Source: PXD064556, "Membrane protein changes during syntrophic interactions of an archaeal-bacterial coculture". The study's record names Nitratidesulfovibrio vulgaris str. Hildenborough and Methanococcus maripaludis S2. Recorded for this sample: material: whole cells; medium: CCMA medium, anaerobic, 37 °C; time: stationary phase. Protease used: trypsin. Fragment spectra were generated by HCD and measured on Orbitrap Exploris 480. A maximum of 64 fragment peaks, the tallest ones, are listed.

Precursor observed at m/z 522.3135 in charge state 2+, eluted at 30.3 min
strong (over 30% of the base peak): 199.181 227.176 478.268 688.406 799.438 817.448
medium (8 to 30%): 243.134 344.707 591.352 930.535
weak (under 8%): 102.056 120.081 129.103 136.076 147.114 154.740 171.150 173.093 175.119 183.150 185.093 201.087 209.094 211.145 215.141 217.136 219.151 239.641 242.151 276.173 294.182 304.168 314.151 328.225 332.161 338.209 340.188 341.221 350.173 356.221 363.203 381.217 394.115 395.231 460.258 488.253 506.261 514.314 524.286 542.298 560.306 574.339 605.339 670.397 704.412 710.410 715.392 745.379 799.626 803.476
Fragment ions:
Imm-E	102.056
Imm-F	120.081
y1-H2O	129.103
y1	147.114
internal-PL-CO	183.150
internal-PS	185.093
a2	199.181
internal-PL	211.145
internal-LE-CO	215.141
b2	227.176
internal-LE	243.134
y2-H2O	276.173
y2	294.182
internal-PSF-H2O	314.151
a3	328.225
internal-PSF	332.161
b3-H2O	338.209
internal-LEP	340.188
y6++	344.707
b3	356.221
y3-H2O	363.203
y3	381.217
internal-PLPS	395.231
y4-H2O	460.258
y4	478.268
internal-PLPSF	542.298
y5	591.352
y6-H2O	670.397
y6	688.406
y7-H2O	799.438
y7	817.448
y8	930.535
Proposed peptides:
1) ILEPLPSFK 99%
Modified residues: none | Molecular formula: C51H82N10O13 | Calculated mass: 1042.6063 Da | Share of listed intensity explained: 91% | Bonds covered: 8 of 8 | From protein: Tungsten-containing formylmethanofuran dehydrogenase 2 subunit C (fwdC, P0CW43) | Taxon: Methanococcus maripaludis | Order not fixed by the main ion series: none
Likely interfering peptide: LQVVPSVFR (2+), giving y1 175.119, b2 242.151, b3 341.221, y5 605.339, y6 704.412, y7 803.476